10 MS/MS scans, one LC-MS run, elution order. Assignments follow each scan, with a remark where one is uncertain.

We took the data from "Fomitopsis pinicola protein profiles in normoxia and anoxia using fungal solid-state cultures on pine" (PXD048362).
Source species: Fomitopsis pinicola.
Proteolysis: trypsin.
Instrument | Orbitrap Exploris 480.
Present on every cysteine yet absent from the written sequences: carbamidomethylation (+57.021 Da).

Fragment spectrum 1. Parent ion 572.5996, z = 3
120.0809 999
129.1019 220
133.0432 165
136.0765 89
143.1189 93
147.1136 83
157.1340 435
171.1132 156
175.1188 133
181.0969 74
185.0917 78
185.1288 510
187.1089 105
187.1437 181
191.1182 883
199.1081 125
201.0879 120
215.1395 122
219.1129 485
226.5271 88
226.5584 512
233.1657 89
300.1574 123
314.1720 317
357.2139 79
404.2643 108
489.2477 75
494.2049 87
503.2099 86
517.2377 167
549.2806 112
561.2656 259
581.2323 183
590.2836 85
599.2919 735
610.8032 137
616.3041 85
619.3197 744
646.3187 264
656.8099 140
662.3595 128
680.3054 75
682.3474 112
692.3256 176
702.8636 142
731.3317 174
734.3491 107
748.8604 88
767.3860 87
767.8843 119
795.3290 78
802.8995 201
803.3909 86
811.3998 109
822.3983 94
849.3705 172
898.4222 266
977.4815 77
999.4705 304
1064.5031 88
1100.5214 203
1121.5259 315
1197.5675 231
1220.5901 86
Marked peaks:
581.23 y5
731.33 y7-CH4SO
517.24 y5-CH4SO
133.04 immonium C(cam)
175.12 y1
662.36 b7
549.28 b6
822.40 b8
494.20 y4
616.30 y6-CH4SO
185.09 b2
795.33 y7
680.31 y6
Top candidate: SPHVGAICVDVSGM[Oxidation]DR
ID confidence: 90%
Error: +0.2 ppm | Bond coverage: 9 of 15 | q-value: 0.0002 | Measured neutral mass: 1714.777 Da

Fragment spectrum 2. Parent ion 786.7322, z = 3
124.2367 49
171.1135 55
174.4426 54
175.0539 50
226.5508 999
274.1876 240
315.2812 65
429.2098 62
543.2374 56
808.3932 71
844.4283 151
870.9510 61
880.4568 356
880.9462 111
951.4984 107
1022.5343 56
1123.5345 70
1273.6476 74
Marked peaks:
880.46 y8
274.19 y2
844.43 y17++
951.50 y9
1273.65 y13
870.95 y18-H2O++
1022.53 y10
171.11 b2
Top candidate: LGSDNLAIDSVGGHAAPSHAVDVR
ID confidence: 90%
Error: +1.0 ppm | Bond coverage: 7 of 23 | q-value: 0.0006 | Measured neutral mass: 2357.175 Da

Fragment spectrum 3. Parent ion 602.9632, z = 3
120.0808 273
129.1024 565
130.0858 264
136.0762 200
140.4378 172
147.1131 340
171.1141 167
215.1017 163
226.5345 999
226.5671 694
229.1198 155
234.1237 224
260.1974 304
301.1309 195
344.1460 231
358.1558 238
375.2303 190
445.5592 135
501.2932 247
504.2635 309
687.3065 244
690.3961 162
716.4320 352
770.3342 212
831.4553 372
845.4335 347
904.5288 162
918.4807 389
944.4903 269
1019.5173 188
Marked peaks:
129.10 y1-H2O
918.48 y8
831.46 y7
716.43 y6
147.11 y1
504.26 y4
260.20 y2
130.09 y1-NH3
687.31 b6
358.16 b3
344.15 VED internal
770.33 b7-H2O
136.08 immonium Y
301.13 b2
375.23 y3
1019.52 y9
171.11 GI internal
229.12 DI internal
Top candidate: YHGISETTSDIVEDLK
ID confidence: 99%
Error: -0.3 ppm | Bond coverage: 11 of 15 | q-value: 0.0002 | Measured neutral mass: 1805.868 Da

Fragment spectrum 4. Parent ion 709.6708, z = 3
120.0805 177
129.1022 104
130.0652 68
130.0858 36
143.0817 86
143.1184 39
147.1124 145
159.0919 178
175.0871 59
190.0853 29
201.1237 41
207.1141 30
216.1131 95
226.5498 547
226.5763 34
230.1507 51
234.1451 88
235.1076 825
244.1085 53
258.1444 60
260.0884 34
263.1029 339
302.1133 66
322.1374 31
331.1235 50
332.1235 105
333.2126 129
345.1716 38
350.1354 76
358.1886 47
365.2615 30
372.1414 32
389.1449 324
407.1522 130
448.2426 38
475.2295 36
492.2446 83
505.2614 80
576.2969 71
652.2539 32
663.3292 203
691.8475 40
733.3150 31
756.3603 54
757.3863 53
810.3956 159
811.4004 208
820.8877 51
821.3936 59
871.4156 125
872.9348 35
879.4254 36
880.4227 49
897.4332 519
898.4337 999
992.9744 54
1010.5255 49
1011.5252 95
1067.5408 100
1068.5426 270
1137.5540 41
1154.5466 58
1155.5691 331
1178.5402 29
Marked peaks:
159.09 immonium W
120.08 immonium F
147.11 y1
333.21 y3
871.42 y14++
129.10 y1-H2O
234.15 y2
143.08 b2
821.39 y13++ M+1
992.97 y16++
756.36 y12++
820.89 y13++
691.85 y11++
130.09 y1-NH3
Top candidate: AAGWTEEFNDRPICFVSK
ID confidence: 90%
Error: +0.7 ppm | Bond coverage: 8 of 17 | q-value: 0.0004 | Measured neutral mass: 2125.991 Da

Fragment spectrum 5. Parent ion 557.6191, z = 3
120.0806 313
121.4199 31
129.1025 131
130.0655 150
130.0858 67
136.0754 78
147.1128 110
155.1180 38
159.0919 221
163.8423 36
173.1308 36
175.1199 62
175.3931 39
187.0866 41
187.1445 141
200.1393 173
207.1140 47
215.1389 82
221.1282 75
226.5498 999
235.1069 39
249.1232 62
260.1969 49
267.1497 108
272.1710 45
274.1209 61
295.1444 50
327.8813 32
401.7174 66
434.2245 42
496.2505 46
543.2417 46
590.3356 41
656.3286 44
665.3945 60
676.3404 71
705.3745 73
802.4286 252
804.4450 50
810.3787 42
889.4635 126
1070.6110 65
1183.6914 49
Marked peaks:
120.08 immonium F
802.43 y7
159.09 immonium W
187.14 a2
129.10 y1-H2O
889.46 y8
147.11 y1
215.14 b2
705.37 y6
130.09 y1-NH3
401.72 y7++
260.20 y2
543.24 PDDSK internal
656.33 PDDSKI internal
Top candidate: ITFFSWSPDDSKIK
ID confidence: 90%
Error: +0.2 ppm | Bond coverage: 6 of 13 | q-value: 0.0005 | Measured neutral mass: 1669.835 Da

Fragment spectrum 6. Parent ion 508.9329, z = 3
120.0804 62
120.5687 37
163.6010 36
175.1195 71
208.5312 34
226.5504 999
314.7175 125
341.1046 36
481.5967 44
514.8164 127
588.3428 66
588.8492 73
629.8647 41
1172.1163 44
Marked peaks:
514.82 y9++
314.72 y5++
588.85 y10++ M+1
175.12 y1
588.34 y10++
120.08 immonium F
Top candidate: SDM[Oxidation]FTALDALLRR
ID confidence: 90%
Error: +0.2 ppm | Bond coverage: 4 of 12 | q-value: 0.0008 | Measured neutral mass: 1523.777 Da

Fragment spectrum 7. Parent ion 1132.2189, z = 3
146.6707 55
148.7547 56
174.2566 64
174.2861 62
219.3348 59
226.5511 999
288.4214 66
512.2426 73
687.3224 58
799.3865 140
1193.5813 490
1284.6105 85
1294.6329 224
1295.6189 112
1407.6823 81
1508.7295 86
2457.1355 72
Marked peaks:
1193.58 y10
1294.63 y11
799.39 b7
1508.73 y13
1407.68 y12
512.24 y4
Top candidate: GFCHLAIGQEAVSVGM[Oxidation]VNTLTPEDNIISSYR
ID confidence: 60%
Alternative assignments: another sequence or form 40%
Measured neutral mass: 3393.635 Da

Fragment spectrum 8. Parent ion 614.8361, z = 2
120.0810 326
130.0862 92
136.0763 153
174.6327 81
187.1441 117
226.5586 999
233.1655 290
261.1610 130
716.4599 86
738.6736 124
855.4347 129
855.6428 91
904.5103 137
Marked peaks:
120.08 immonium F
233.17 a2
136.08 immonium Y
904.51 y8-CH4SO
261.16 b2
855.43 y7
130.09 y1-NH3
Top candidate: IFLDM[Oxidation]LGLYK
ID confidence: 60%
Alternative assignments: another sequence or form 40%
Measured neutral mass: 1227.658 Da

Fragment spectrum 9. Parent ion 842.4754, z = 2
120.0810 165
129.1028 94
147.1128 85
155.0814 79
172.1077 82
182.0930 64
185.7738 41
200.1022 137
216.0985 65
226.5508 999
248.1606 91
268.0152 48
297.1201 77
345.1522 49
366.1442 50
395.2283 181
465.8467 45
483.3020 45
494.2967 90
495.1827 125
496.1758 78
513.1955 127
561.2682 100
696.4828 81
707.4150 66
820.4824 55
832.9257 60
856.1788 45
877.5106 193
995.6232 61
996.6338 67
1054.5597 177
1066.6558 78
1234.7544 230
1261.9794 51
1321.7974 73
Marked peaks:
1234.75 y12
120.08 immonium F
696.48 y6
1066.66 y10
1321.80 y13
996.63 y9 M+1
216.10 b2
995.62 y9
345.15 b3-H2O
Top candidate: NTFSPAAGELPVVLLR
ID confidence: 90%
Error: +0.4 ppm | Bond coverage: 6 of 15 | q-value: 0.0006 | Measured neutral mass: 1682.936 Da

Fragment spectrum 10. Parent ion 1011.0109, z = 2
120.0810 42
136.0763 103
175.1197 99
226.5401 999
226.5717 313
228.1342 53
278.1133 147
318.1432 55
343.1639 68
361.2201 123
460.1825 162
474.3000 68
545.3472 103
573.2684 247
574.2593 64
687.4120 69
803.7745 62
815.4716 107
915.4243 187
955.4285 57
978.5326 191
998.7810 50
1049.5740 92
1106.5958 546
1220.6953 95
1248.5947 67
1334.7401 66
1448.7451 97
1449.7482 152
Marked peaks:
1106.60 y11
573.27 b5
978.53 y9
915.42 b8
460.18 b4
1449.75 y14 M+1
278.11 YN internal
361.22 y3
815.47 y8
136.08 immonium Y
545.35 y5
175.12 y1
1448.75 y14
1049.57 y10
687.41 y7
474.30 y4
343.16 NLD internal
955.43 b9-NH3
318.14 a3
228.13 NL internal
Top candidate: [Gln->pyro-Glu]-QAYNLDNLGAYQAAALSVR
ID confidence: 99%
Error: +2.9 ppm | Bond coverage: 11 of 18 | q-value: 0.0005 | Measured neutral mass: 2020.007 Da